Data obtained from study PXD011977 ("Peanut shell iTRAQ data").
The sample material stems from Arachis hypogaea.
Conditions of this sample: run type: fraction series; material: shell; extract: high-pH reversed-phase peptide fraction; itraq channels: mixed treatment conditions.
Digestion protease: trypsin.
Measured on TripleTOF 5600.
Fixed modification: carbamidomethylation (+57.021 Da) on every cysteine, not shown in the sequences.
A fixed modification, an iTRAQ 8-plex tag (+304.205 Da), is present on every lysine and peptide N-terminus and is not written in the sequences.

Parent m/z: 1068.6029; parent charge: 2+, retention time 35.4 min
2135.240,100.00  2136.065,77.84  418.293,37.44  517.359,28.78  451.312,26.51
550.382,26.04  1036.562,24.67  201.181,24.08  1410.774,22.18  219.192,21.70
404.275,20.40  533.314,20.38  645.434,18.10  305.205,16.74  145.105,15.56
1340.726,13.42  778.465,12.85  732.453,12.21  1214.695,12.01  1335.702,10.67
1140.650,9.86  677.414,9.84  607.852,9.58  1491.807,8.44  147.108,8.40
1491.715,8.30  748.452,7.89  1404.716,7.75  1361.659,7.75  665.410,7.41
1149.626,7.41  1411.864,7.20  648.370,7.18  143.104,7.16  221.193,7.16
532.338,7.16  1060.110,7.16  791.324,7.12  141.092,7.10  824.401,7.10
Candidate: LVQSPNSFFM(ox)DVK (0.99)
Calculated monoisotopic mass: 2135.1546 Da; Error: +17.1 ppm; Share of listed intensity explained: 26%; Backbone bonds with an ion: 7 of 12
What each peak is: 418.293 = b1+, 517.359 = b2+, 451.312 = y1+, 550.382 = y2+, 645.434 = b3+, 732.453 = b4+, 1491.715 = y10+, 1404.716 = y9+, 665.410 = y3+, 648.370 = y3-NH3+